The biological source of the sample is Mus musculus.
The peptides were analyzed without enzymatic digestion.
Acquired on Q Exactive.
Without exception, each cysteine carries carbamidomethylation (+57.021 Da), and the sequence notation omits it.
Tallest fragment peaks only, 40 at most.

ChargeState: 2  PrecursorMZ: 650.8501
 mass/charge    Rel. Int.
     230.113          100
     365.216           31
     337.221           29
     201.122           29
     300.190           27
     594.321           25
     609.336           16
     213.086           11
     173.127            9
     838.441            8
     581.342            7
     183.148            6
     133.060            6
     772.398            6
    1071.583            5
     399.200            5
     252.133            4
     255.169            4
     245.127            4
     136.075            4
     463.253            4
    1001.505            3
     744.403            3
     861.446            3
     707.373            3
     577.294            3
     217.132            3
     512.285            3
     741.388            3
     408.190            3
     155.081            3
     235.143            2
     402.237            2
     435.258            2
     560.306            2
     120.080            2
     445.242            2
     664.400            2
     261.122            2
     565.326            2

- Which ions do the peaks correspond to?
  - 133.060: y1
- 230.113: y2
- 594.321: y6
- 741.388: y7
- 838.441: y8
- 1001.505: y9
- 201.122: b2
- 300.190: b3
- 463.253: b4
- 560.306: b5
- 707.373: b6
- 861.446: b8
- 1071.583: b10
- 213.086: y2-NH3
- 577.294: y6-NH3
- 445.242: b4-H2O
- 173.127: a2
- 435.258: a4
- 155.081: int PG
- 217.132: int PF-CO
- 245.127: int PF
- 252.133: int PGP
- 261.122: int YP
- 365.216: int PGPI
- 399.200: int PFPG
- 408.190: int YPF
- 609.336: int PFPGPI
- 120.080: immonium F
- 136.075: immonium Y

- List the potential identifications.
  SLVYPFPGPIPN (very high)

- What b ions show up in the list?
  b2, b3, b4, b5, b6, b8 and b10.

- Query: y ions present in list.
  y1, y2, y6, y7, y8 and y9.

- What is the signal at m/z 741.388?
  m/z 741.388 corresponds to y7, i.e. the last 7 residues (FPGPIPN), charge 1+.

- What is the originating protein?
  Beta-casein (CSN2, P02666, Bos taurus), residues 72 to 83.